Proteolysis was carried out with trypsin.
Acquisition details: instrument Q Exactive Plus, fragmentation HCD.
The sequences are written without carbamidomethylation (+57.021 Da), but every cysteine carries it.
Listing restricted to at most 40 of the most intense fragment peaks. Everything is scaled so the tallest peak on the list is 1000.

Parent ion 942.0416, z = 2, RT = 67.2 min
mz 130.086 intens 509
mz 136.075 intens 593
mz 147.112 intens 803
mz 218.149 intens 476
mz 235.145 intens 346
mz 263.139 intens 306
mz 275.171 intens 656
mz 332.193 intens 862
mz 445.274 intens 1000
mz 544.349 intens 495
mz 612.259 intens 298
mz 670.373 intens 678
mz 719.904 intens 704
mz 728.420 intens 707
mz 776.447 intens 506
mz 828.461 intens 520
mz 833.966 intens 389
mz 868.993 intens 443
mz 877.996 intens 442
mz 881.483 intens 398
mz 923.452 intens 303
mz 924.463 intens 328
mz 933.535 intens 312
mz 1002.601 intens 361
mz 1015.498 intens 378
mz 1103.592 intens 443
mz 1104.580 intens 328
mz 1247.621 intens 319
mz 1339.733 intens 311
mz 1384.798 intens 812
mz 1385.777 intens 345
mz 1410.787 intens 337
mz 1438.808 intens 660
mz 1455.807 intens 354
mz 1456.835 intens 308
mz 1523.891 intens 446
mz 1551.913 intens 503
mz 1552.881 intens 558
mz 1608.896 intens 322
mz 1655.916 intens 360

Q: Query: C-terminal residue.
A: K, lysine.

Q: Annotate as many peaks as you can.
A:
ion	m/z
y1 +K	147.112
y2 +A	218.149
y3 +G	275.171
y4 +G	332.193
y5 +L	445.274
y6 +V	544.349
y10	1002.601
y13 +PER	1384.798
y14++ +A	728.420
y16 +AE	1655.916
y16++	828.461
y17++ +V	877.996
b8	881.483
b12	1339.733
b12++	670.373
b13 +V	1438.808
b13++	719.904
b14 +L	1551.913
b14++	776.447
b15 +G	1608.896
b17++ +GA	868.993
y1-NH3	130.086
a14	1523.891
precursor-NH3++	933.535
int(YV-CO)	235.145
int(YV)	263.139
immonium Y	136.075

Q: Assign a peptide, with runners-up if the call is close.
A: KVAEAPERPYVVVLGGAK
Match probability: 0.99

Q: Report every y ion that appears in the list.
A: y1, y2, y3, y4, y5, y6, y10, y13, y14, y16 and y17.

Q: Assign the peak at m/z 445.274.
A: m/z 445.274 represents y5, namely the last 5 residues (LGGAK), charge 1+.

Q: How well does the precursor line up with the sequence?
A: The m/z calculates to 942.0411, so the error is +0.5 ppm.

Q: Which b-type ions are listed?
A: b8, b12, b13, b14, b15 and b17.